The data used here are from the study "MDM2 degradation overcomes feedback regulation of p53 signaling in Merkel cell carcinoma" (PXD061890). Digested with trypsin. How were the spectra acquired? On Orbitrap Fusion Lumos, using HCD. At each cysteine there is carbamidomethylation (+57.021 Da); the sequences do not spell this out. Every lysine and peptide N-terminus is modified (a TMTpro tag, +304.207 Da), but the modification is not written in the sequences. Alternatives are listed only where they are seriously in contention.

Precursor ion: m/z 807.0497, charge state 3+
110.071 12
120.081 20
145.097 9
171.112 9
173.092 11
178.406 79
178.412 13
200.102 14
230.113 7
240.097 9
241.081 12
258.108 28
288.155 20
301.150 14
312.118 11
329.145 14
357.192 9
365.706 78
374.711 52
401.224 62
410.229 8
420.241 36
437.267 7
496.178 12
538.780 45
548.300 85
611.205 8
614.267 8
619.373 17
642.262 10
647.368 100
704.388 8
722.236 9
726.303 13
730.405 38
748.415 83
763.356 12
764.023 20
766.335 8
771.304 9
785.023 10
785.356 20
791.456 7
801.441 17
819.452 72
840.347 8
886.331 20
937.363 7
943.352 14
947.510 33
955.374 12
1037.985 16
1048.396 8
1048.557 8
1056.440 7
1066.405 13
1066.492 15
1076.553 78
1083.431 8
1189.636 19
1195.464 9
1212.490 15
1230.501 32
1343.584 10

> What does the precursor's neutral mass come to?
Result 2418.127 Da; calc: (m/z − 1.00728) × 3.

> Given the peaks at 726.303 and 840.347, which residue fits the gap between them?
That is a gap of 114.044, so it matches asparagine (N) (residue mass 114.043).

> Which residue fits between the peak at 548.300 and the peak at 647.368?
The match is valine (V): gap 99.068, residue mass 99.068.

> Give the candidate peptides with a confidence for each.
* DQVTAQEIFQDNHEDGPTA (0.99)

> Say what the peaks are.
110.071 = imm(H) | 120.081 = imm(F) | 173.092 = y2-H2O | 200.102 = internal AQ | 230.113 = internal QE-CO | 240.097 = internal QE-H2O | 258.108 = internal QE | 288.155 = y3 | 301.150 = internal TAQ | 329.145 = internal AQE | 420.241 = b1 | 496.178 = internal DNHE | 548.300 = b2 | 619.373 = a3 | 647.368 = b3 | 726.303 = y7 | 730.405 = b4-H2O | 748.415 = b4 | 791.456 = a5 | 801.441 = b5-H2O | 819.452 = b5 | 840.347 = y8 | 937.363 = y9-H2O | 947.510 = b6 | 955.374 = y9 | 1037.985 = b15^2+ | 1048.557 = a7 | 1066.405 = y10-NH3 | 1066.492 = b16^2+ | 1076.553 = b7 | 1083.431 = y10 | 1189.636 = b8 | 1212.490 = y11-H2O | 1230.501 = y11 | 1343.584 = y12

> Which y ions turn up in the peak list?
y3, y7, y8, y9, y10, y11 and y12.